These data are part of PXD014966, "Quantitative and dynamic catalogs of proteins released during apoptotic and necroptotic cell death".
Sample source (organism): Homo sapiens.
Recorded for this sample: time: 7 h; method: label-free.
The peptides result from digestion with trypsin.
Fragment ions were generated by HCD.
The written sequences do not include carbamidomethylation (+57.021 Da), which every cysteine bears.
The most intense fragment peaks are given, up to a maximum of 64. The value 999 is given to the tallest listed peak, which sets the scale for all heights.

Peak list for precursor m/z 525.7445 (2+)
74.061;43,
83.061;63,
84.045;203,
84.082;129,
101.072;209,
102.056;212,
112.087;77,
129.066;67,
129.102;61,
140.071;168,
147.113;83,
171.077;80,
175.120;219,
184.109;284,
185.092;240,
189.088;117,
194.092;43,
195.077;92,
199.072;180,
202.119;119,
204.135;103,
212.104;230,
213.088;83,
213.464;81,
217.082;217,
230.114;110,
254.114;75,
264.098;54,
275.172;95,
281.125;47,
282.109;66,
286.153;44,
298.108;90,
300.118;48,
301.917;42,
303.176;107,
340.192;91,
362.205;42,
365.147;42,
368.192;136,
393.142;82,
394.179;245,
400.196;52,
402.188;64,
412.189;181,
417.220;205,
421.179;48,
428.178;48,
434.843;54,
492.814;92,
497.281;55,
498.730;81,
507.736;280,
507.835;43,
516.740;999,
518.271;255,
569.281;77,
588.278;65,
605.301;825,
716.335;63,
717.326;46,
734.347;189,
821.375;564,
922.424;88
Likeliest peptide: QTSESTNQR
Estimated confidence: 99%
Chemical formula: C39H67N15O19; Calculated monoisotopic mass: 1049.4738 Da; Mass error: +0.6 ppm; Backbone bonds with an ion: 8 of 8; From protein: Transmembrane emp24 domain-containing protein 9 (TMED9, Q9BVK6); Neutral mass: 1049.474 Da; Order taken from the database: none
Peak assignments:
175.120 y1
303.176 y2
417.220 y3
518.271 y4
605.301 y5
734.347 y6
821.375 y7
922.424 y8
230.114 b2
286.153 y2-NH3
400.196 y3-NH3
588.278 y5-NH3
716.335 y6-H2O
402.188 y7-H2O++
212.104 b2-H2O
213.088 b2-NH3
300.118 b3-NH3
428.178 b4-H2O
101.072 a1
202.119 a2
516.740 p-H2O++
171.077 int. TS-H2O
189.088 int. TS
199.072 int. SE-H2O
217.082 int. SE
74.061 imm T
84.045 imm E-H2O
102.056 imm E
112.087 imm R-NH3